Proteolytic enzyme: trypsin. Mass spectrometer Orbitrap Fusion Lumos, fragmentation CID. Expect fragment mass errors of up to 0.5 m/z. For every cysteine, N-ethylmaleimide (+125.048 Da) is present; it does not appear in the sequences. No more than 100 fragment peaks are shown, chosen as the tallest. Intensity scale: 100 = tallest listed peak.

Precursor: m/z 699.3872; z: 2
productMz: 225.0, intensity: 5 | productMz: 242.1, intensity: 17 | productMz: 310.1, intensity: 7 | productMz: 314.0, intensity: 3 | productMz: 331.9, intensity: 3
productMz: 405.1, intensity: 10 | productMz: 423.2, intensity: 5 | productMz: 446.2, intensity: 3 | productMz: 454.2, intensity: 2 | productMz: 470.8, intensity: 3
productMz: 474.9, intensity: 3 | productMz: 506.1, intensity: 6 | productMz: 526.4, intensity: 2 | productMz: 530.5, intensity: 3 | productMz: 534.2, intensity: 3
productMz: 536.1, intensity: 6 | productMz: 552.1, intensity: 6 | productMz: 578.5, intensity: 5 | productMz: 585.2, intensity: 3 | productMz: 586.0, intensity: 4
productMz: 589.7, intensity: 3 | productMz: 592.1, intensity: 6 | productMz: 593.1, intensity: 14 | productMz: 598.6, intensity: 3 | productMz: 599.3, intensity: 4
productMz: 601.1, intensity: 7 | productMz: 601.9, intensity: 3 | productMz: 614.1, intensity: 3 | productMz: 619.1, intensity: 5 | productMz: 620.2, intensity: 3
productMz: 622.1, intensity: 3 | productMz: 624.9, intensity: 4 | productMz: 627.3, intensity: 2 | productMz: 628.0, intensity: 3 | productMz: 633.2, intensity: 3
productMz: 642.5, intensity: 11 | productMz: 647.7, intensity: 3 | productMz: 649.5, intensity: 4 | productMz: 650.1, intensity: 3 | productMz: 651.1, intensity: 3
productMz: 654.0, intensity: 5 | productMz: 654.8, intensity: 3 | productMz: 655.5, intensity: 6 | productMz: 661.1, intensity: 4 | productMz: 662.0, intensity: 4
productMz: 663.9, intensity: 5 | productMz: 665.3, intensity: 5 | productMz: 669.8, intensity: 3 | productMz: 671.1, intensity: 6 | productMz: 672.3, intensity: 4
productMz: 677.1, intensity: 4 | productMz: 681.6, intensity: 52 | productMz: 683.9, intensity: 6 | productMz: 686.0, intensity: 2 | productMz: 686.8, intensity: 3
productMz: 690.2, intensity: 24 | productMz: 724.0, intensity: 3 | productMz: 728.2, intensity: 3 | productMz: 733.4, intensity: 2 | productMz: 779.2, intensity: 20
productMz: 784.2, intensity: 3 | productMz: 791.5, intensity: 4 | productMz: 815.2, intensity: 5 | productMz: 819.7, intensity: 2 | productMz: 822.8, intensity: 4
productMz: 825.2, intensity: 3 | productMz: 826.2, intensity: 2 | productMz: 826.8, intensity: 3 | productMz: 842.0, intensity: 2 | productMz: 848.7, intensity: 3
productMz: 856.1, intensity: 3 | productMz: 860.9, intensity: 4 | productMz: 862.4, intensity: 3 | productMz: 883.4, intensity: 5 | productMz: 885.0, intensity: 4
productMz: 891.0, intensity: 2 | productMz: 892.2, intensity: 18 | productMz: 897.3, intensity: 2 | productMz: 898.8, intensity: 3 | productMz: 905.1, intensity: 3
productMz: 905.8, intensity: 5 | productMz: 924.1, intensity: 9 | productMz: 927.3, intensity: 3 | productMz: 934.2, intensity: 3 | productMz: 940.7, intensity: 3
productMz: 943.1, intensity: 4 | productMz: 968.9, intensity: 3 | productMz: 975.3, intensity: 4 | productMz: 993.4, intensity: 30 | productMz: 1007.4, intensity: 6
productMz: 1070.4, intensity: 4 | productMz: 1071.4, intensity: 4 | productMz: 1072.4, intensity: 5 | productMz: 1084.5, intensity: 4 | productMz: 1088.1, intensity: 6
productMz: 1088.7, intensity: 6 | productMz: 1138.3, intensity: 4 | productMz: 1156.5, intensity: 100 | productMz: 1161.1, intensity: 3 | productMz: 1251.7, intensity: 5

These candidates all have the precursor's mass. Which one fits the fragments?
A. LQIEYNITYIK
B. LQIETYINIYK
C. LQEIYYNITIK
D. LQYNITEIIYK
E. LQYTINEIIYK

LQYTINEIIYK, listed as E.

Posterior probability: 99%
Peak identities: 1156.5 = y9+; 993.4 = y8+; 690.2 = prec-H2O++; 779.2 = y6+; 892.2 = y7+; 242.1 = b2+; 642.5 = y10++; 405.1 = b3+; 310.1 = y2+; 506.1 = b4+; 536.1 = y4+; 1251.7 = b10+; 225.0 = b2-NH3+; 665.3 = y5+; 423.2 = y3+; 1070.4 = b9-H2O+; 862.4 = b7+; 733.4 = b6+